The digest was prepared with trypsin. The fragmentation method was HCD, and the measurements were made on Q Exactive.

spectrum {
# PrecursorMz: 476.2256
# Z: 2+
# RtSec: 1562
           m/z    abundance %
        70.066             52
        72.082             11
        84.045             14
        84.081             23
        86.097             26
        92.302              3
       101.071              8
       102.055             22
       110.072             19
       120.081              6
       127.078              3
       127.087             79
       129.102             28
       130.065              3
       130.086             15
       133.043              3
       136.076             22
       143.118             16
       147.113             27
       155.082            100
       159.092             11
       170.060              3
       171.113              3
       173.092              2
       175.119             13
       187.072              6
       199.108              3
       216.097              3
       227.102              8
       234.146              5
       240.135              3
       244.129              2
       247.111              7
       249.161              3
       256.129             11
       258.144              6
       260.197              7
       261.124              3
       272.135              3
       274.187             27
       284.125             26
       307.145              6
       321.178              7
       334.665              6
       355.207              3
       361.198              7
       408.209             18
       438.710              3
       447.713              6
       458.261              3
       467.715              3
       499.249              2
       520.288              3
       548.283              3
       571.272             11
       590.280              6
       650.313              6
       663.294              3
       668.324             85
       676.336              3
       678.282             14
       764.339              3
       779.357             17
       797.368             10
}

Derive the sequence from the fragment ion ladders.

A precursor at m/z 476.2256 with charge 2+ means a neutral mass of 950.437 Da.

The y ions, taken from the C-terminus, build up from water plus a proton (19.018):
y1 147.113: +128.095 = K
y2 234.146: +87.033 = S
y3 321.178: +87.032 = S
y4 408.209: +87.031 = S
y5 571.272: +163.063 = Y
y6 668.324: +97.052 = P
y7 797.368: +129.044 = E
Gap from the last y ion to MH+: 154.08 = tentatively G + P, order unknown

Take a proton (1.007) as the start and read the b series from the N-terminus:
b2 155.082: +154.075 = tentatively G + P, order unknown
b3 284.125: +129.043 = E

Combined: [154.075 Da]EPYSSSK. These steps give only the mass of each gap.

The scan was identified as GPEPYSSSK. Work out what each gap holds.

The gap of 154.075 is GP, calculated 154.074.
Whole peptide: calculated 950.435 Da, measured 950.437.

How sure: secure
Peak labels: 147.113: y_1, 234.146: y_2, 321.178: y_3, 408.209: y_4, 571.272: y_5, 668.324: y_6, 334.665: y_6^2+, 797.368: y_7, 447.713: y_8^2+, 155.082: b_2, 284.125: b_3, 129.102: y_1-H2O, 130.086: y_1-NH3, 650.313: y_6-H2O, 779.357: y_7-H2O, 438.710: y_8-H2O^2+, 127.087: a_2, 256.129: a_3, 467.715: precursor-NH3^2+, 199.108: internal PE-CO, 227.102: internal PE, 261.124: internal PY, 70.066: P immonium, 84.045: E-H2O immonium, 84.081: K-NH3 immonium, 102.055: E immonium, 136.076: Y immonium